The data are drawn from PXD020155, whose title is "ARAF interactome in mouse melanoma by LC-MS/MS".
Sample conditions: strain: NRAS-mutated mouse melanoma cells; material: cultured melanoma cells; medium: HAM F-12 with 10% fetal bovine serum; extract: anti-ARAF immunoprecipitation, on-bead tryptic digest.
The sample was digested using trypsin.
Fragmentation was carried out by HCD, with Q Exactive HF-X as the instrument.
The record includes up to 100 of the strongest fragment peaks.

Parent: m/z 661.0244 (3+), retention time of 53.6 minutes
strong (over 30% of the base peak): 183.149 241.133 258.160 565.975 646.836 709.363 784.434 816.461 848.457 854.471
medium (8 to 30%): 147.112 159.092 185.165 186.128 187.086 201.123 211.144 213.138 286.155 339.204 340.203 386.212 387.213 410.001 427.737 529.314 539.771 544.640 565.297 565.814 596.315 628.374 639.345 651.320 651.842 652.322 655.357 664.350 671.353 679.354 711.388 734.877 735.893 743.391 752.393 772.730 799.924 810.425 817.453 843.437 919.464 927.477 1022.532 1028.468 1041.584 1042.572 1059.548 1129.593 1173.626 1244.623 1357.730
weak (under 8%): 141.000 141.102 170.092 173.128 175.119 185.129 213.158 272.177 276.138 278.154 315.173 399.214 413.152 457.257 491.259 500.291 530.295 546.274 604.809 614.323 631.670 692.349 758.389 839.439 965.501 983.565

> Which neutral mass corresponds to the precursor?
The calculation (m/z − 1.00728) × 3 returns 1980.051 Da.

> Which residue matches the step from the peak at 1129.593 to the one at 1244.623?
The difference is 115.030, which corresponds to aspartate (D), residue mass 115.027.

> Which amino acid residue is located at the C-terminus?
Lysine, written K.

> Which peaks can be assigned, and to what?
y(1) 147.11
W immonium 159.09
a(2) 258.16
b(2) 286.16
internal PLQ 339.20
y(7)++ 427.74
y(4) 529.31
y(9)++ 565.30
y(14)+++ 565.98
y(5) 628.37
precursor-NH3+++ 655.36
y(11)++ 679.35
y(12)-CH4SO++ 711.39
y(12)-NH3++ 734.88
y(12)++ 743.39
y(13)++ 799.92
y(14)-CH4SO++ 816.46
y(14)-H2O++ 839.44
y(14)++ 848.46
y(7) 854.47
y(9) 1129.59
y(10) 1244.62
y(11) 1357.73

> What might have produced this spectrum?
WVPLQIDM[Oxidation]KPEVPREK - 0.99